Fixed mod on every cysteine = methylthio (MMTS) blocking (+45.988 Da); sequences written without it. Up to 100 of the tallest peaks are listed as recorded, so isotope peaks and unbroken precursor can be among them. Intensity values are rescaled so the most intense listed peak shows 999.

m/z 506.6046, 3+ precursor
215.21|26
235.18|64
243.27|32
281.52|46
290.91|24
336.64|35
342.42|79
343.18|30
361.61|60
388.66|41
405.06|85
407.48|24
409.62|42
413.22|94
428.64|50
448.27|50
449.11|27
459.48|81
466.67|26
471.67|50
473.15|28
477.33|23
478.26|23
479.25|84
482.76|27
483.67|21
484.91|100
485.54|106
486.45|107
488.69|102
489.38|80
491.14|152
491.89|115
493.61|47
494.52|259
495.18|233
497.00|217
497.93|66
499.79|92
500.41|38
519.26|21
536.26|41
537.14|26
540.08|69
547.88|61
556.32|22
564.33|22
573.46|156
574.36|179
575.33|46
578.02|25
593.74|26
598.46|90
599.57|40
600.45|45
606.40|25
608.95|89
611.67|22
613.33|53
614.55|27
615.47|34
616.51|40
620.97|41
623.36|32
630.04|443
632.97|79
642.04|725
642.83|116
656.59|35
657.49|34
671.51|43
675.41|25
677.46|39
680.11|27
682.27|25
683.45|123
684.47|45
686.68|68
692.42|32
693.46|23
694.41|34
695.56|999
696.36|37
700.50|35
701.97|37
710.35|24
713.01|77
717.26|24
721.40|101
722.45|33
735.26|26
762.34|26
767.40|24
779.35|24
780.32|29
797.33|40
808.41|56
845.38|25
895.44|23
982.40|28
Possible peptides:
1. KMLYSSSFDALKK | 99%
Modified residues: none | From protein: ADF-H domain-containing protein (BEMITA_LOCUS1067, A0A9P0G1H1) | Location: 104-116 | Neutral mass: 1516.792 Da
Peaks accounted for: 405.06 y7^2 | 459.48 y4 | 536.26 b4 | 573.46 y10^2 | 574.36 y5 | 575.33 y5+i | 623.36 b5 | 630.04 y11^2 | 695.56 y12^2 | 710.35 b6 | 721.40 y6 | 722.45 y6+i | 797.33 b7 | 808.41 y7 | 895.44 y8

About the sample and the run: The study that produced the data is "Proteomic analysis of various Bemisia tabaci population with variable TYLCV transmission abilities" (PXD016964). The sample derives from Bemisia tabaci. enzyme=trypsin. Spectra from LTQ Orbitrap Velos. Fragment masses are of low resolution, good to about 0.5 m/z.